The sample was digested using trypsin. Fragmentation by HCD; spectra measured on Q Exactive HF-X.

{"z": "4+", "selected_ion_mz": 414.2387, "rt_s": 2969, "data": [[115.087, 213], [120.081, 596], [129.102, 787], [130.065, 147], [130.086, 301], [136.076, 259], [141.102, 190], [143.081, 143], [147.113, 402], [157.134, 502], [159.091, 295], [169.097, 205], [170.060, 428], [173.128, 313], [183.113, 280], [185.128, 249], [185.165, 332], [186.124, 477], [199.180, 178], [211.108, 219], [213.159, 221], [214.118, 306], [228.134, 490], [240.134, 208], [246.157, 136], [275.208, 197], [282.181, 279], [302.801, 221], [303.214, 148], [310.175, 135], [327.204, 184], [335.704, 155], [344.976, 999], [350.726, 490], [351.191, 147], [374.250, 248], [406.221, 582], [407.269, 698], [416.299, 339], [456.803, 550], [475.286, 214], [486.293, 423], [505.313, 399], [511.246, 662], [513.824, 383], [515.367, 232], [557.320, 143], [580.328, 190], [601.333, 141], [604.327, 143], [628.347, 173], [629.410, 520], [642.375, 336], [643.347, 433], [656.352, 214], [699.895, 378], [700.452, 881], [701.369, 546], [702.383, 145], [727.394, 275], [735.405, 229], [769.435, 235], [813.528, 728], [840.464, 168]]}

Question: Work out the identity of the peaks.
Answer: [(129.102, "y(1)-H2O"), (130.086, "y(1)-NH3"), (147.113, "y(1)"), (157.134, "a(2)"), (159.091, "immonium W"), (185.128, "b(2)"), (275.208, "y(2)"), (351.191, "y(6) 2+"), (475.286, "y(4)"), (604.327, "y(5)"), (643.347, "y(10) 2+"), (699.895, "y(11) 2+"), (701.369, "y(6)"), (735.405, "y(12) 2+"), (840.464, "b(7)")]

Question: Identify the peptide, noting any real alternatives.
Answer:
1. IAALWRELPEAEKK (confidence 0.99)

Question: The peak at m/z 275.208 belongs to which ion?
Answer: The ion y(2) gives the peak at m/z 275.208; it corresponds to the last 2 residues (KK), charge 1+.